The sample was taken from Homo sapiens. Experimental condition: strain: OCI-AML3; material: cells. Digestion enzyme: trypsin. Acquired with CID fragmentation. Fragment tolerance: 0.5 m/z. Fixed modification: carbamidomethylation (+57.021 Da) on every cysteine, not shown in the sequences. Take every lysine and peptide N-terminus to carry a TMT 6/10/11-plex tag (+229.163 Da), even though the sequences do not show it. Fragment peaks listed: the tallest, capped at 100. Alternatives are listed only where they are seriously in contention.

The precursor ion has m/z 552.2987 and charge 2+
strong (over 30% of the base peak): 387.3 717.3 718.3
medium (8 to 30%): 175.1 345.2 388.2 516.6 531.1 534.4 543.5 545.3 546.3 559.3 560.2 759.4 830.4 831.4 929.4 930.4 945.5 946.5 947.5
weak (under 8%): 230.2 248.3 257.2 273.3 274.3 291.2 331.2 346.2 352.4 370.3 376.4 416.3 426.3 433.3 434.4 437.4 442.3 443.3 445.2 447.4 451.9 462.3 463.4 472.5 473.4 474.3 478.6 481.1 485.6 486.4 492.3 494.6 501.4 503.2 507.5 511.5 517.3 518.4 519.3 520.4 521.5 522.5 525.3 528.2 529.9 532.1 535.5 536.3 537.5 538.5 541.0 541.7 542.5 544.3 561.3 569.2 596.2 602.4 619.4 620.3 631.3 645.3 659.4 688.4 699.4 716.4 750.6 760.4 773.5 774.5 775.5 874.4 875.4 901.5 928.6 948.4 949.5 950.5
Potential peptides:
1) DAEGDLVR	99%
Calculated mass: 1102.5821 Da
Bond coverage: 7 of 7
Species: Homo sapiens
Order not fixed by the main ion series: none
Peaks accounted for:
m/z 175.1: y1+
m/z 387.3: y3+
m/z 559.3: y5+
m/z 688.4: y6+
m/z 759.4: y7+
m/z 345.2: b1+
m/z 416.3: b2+
m/z 545.3: b3+
m/z 602.4: b4+
m/z 717.3: b5+
m/z 830.4: b6+
m/z 929.4: b7+
m/z 370.3: y3-NH3+
m/z 517.3: a3+
m/z 901.5: a7+
m/z 543.5: prec-H2O++
m/z 718.3: b5+ iso1
m/z 760.4: y7+ iso1
m/z 831.4: b6+ iso1
m/z 930.4: b7+ iso1